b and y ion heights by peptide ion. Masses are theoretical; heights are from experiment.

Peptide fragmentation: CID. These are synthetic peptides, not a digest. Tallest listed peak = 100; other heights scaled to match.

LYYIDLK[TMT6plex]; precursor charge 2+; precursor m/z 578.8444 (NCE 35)
277.155  25% "b2"
359.239  1% "y4++"
376.276  92% "y1"
440.218  75% "b3"
489.360  47% "y2"
522.302  8% "y6++"
553.302  36% "b4"
604.387  100% "y3"
668.329  31% "b5"
717.471  50% "y4"
781.413  41% "b6"
880.534  53% "y5"

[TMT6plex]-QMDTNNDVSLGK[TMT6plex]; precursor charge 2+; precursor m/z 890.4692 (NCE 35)
358.229  17% "b1"
376.276  17% "y1"
433.297  28% "y2"
489.269  13% "b2"
546.381  14% "y3"
588.825  1% "y9++"
604.296  100% "b3"
633.413  43% "y4"
705.344  9% "b4"
732.482  80% "y5"
819.387  11% "b5"
847.509  14% "y6"
933.430  9% "b6"
961.552  9% "y7"
1048.457  75% "b7"
1075.594  11% "y8"
1147.525  22% "b8"
1176.642  85% "y9"
1234.557  11% "b9"
1291.669  15% "y10"
1347.641  13% "b10"
1404.663  11% "b11"
1422.710  23% "y11"

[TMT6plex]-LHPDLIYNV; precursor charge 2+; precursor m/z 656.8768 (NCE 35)
232.129  2% "y2"
343.254  2% "b1"
346.700  8% "b4++"
395.193  7% "y3"
403.242  23% "b5++"
459.784  41% "b6++"
480.313  13% "b2"
508.277  2% "y4"
541.316  20% "b7++"
598.337  100% "b8++"
621.361  1% "y5"
692.393  3% "b4"
805.477  8% "b5"
833.440  6% "y7"
918.561  31% "b6"
970.499  1% "y8"
1081.624  9% "b7"

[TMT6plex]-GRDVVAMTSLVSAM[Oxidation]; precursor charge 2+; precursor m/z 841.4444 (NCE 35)
324.122  5% "y3"
423.191  5% "y4"
479.771  5% "b7++"
530.295  5% "b8++"
558.320  24% "b3"
573.811  24% "b9++"
623.307  10% "y6"
630.353  62% "b10++"
657.388  10% "b4"
679.887  100% "b11++"
698.352  14% "y13++"
723.403  71% "b12++"
724.355  24% "y7"
756.457  43% "b5"
758.921  52% "b13++"
958.534  14% "b7"
1059.582  10% "b8"
1146.614  5% "b9"
1259.698  14% "b10"
1358.766  24% "b11"

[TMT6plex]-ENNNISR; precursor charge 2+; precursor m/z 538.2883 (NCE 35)
175.119  35% "y1"
245.143  20% "y4++"
262.151  11% "y2"
359.213  39% "b1"
375.235  27% "y3"
473.256  40% "b2"
489.278  53% "y4"
587.299  37% "b3"
603.321  14% "y5"
701.342  100% "b4"
717.364  63% "y6"
814.426  87% "b5"
901.458  85% "b6"

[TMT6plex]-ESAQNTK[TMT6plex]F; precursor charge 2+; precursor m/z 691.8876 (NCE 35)
359.213  22% "b1"
433.750  1% "y5++"
446.245  13% "b2"
517.282  22% "b3"
523.344  18% "y2"
609.348  100% "b7++"
624.392  16% "y3"
645.341  19% "b4"
738.435  18% "y4"
759.383  12% "b5"
860.431  11% "b6"
866.493  12% "y5"
937.530  13% "y6"
1024.562  29% "y7"

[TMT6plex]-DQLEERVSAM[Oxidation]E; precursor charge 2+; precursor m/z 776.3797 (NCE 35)
345.197  46% "b1"
473.256  8% "b2"
500.767  23% "b6++"
550.301  15% "b7++"
586.340  15% "b3"
593.817  15% "b8++"
629.335  38% "b9++"
702.853  46% "b10++"
708.334  23% "y6"
715.382  100% "b4"
837.377  54% "y7"
844.425  38% "b5"
966.420  8% "y8"
1207.562  31% "y10"

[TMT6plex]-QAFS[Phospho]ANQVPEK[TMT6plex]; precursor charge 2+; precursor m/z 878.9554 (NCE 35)
376.276  5% "y1"
576.334  1% "b3"
602.371  9% "y3"
664.826  2% "y9++"
701.440  3% "y4"
743.333  4% "b4"
814.370  11% "b5"
829.498  100% "y5"
943.541  1% "y6"
1014.578  2% "y7"
1056.471  1% "b7"
1155.540  3% "b8"
1381.635  2% "b10"

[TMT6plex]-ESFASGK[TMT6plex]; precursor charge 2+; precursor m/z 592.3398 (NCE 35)
296.187  2% "y4++"
359.213  45% "b1"
376.276  82% "y1"
413.237  4% "y6++"
433.297  38% "y2"
446.245  46% "b2"
520.329  56% "y3"
664.350  38% "b4"
738.435  36% "y5"
751.382  21% "b5"
808.404  23% "b6"
825.467  100% "y6"

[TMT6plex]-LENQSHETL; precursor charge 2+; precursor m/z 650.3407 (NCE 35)
343.254  1% "b1"
469.748  38% "b6++"
472.297  5% "b2"
499.251  5% "y4"
534.270  100% "b7++"
584.793  99% "b8++"
586.283  9% "y5"
714.342  13% "y6"
801.430  26% "b5"
828.385  2% "y7"
938.489  11% "b6"
1067.532  1% "b7"